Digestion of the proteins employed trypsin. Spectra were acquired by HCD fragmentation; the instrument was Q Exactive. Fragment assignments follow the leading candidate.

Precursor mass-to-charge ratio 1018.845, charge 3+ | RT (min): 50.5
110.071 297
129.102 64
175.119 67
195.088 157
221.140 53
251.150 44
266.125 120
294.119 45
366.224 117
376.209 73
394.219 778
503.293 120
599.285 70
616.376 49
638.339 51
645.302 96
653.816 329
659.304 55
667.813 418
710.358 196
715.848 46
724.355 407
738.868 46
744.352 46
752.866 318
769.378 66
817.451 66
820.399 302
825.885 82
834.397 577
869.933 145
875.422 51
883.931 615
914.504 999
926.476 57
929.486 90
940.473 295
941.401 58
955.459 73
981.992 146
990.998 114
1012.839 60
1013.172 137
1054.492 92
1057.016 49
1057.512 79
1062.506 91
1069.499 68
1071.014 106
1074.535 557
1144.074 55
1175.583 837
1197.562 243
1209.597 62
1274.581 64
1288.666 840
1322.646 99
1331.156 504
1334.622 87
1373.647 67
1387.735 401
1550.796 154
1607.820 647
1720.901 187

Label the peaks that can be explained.
- y1 +R, 175.12
- y5, 503.29
- y6 +L, 616.38
- y8 +SN, 817.45
- y9 +P, 914.50
- y10 +C[Carbamidomethyl], 1074.54
- y11 +T, 1175.58
- y12 +L, 1288.67
- y13 +V, 1387.74
- y14 +Y, 1550.80
- y15 +G, 1607.82
- y16 +L, 1720.90
- y17^2 +H, 929.49
- y23^2, 1331.16
- b4, 394.22
- b6 +PF, 638.34
- b7 +M, 769.38
- b8 +W, 955.46
- b9 +N, 1069.50
- b10 +Q, 1197.56
- b10^2, 599.29
- b11 +H, 1334.62
- b11^2, 667.81
- b12^2 +L, 724.36
- b13^2 +G, 752.87
- b14^2 +Y, 834.40
- b15^2 +V, 883.93
- b16^2 +L, 940.47
- b17^2 +T, 991.00
- b18^2 +C[Carbamidomethyl], 1071.01
- y10-NH3, 1057.51
- y23-NH3^2, 1322.65
- b4-H2O, 376.21
- b11-NH3^2, 659.30
- b12-NH3^2, 715.85
- b13-NH3^2, 744.35
- b14-NH3^2, 825.89
- b15-NH3^2, 875.42
- b17-H2O^2, 981.99
- b18-NH3^2, 1062.51
- a4, 366.22
- prec-H2O^3, 1012.84
- prec-NH3^3, 1013.17
- internal-GH, 195.09
- internal-HL, 251.15
- internal-QH, 266.13
- imm. H, 110.07

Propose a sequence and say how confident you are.
* KAGHPFMWNQHLGYVLTC[Carbamidomethyl]PSNLGTGLR	0.99